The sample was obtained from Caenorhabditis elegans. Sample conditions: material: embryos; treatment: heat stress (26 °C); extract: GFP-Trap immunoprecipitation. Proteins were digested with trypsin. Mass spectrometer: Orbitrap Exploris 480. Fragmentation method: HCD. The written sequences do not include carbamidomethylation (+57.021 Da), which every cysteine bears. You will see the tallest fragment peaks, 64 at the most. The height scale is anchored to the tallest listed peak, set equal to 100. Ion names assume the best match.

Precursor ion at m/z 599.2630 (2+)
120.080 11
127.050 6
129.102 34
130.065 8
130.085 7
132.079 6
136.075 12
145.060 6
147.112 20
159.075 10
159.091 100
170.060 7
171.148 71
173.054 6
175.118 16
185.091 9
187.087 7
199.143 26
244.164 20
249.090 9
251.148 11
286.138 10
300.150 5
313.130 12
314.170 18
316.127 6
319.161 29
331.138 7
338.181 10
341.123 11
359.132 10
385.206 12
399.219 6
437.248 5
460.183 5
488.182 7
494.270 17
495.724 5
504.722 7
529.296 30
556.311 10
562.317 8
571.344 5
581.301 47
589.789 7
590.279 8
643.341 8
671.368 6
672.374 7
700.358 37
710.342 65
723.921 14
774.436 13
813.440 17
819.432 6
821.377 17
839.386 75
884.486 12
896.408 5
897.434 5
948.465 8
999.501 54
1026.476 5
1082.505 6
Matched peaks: y1 +R = 175.12, y2 +Y = 338.18, y3 +V = 437.25, y4 +G = 494.27, y5 +S = 581.30, y6 +E = 710.34, y7 +E = 839.39, b2 +N(deam)G = 173.05, b3 +W = 359.13, y7-H2O = 821.38, y8-NH3++ = 504.72, b3-H2O = 341.12, a2 = 145.06, a3 = 331.14, internal WE = 316.13, imm(Y) = 136.08, imm(W) = 159.09
Match: N(deam)GWEESGVYR, probability 0.98
Modified residues: deamidation on N1; Chemical formula: C52H72N14O19; Precursor mass error: +1.4 ppm; Cleavages seen: 8 of 9; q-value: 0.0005; Protein's organism: Caenorhabditis elegans; Measured neutral mass: 1196.511 Da; Order not shown by the fragments: N1-G2